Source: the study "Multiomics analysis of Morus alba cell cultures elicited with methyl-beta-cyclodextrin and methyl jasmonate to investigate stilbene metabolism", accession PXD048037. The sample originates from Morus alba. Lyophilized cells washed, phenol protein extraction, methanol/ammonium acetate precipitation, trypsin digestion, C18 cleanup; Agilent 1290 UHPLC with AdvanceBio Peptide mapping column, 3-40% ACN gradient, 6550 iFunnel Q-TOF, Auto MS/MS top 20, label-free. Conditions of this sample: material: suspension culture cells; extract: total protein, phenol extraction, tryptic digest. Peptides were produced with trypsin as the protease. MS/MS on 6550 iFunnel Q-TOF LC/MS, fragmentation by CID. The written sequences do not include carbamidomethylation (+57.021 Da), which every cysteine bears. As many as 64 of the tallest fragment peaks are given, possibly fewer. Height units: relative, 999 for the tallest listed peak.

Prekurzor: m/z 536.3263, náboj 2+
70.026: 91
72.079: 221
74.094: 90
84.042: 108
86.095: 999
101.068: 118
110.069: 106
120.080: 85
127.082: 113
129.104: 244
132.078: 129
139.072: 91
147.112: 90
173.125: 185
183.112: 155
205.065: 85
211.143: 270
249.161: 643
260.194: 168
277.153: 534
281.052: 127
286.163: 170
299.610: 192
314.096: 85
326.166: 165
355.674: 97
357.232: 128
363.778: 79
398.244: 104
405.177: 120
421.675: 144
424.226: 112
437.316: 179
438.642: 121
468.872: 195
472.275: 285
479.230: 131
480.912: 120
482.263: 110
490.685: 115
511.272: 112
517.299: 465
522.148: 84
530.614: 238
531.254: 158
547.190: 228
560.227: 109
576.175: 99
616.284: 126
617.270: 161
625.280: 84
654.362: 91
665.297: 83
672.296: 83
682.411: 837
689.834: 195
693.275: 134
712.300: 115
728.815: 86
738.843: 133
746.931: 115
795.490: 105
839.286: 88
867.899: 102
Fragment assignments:
m/z 86.10: imm(L/I)
m/z 682.41: y6
m/z 249.16: a2
m/z 277.15: b2
m/z 472.28: y4
m/z 260.19: y2
m/z 326.17: int LPD
m/z 795.49: y7
m/z 398.24: y7²⁺
m/z 147.11: y1
Interpretation: IYIPLPDLK
Match probability: 0.98
Alternatives: n/a
Modifications: none
Intensity explained: 35%
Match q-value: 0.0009
Neutral mass: 1070.638 Da